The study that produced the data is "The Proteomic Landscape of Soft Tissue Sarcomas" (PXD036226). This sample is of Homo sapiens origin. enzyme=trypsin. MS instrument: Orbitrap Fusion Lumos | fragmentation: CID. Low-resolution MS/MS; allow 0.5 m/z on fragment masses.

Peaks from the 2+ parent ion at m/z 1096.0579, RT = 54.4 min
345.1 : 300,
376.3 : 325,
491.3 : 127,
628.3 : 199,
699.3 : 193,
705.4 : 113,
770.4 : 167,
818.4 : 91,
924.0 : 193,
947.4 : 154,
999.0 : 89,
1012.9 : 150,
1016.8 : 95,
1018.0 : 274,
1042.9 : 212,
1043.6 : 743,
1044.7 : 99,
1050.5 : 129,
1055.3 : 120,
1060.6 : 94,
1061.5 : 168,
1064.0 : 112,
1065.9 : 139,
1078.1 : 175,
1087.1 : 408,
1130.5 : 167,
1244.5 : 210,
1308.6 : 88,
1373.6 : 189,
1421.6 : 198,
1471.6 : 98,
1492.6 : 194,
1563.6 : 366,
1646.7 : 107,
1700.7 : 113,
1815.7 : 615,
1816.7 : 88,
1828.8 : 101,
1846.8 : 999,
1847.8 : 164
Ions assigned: y1 = 376.3, y2 = 491.3, y3 = 628.3, y4 = 699.3, y5 = 770.4, y7 = 1043.6, y8 = 1130.5, y9 = 1244.5, y10 = 1373.6, y12 = 1646.7, y14 = 1846.8, y14++ = 924.0, b1 = 345.1, b4 = 705.4, b5 = 818.4, b6 = 947.4, b7 = 1061.5, b9 = 1308.6, b10 = 1421.6, b11 = 1492.6, b12 = 1563.6, b13 = 1700.7, b14 = 1815.7, y14-H2O = 1828.8, precursor-H2O++ = 1087.1, y7 iso1 = 1044.7, b14 iso1 = 1816.7, y14 iso1 = 1847.8
ID: (tmt)-N(deam)SLC(cam)IENSC(cam)IAAHDK(tmt)
Assignment confidence: 0.99
Next best: none
PTMs: a TMT 6/10/11-plex tag on the N-terminus, deamidation on N1, carbamidomethylation on C4, carbamidomethylation on C9 and a TMT 6/10/11-plex tag on K15; Explained intensity: 80%; Backbone bonds with an ion: 13 of 14; Observed mass: 2190.101 Da; Stretches of unproven order: S2-L3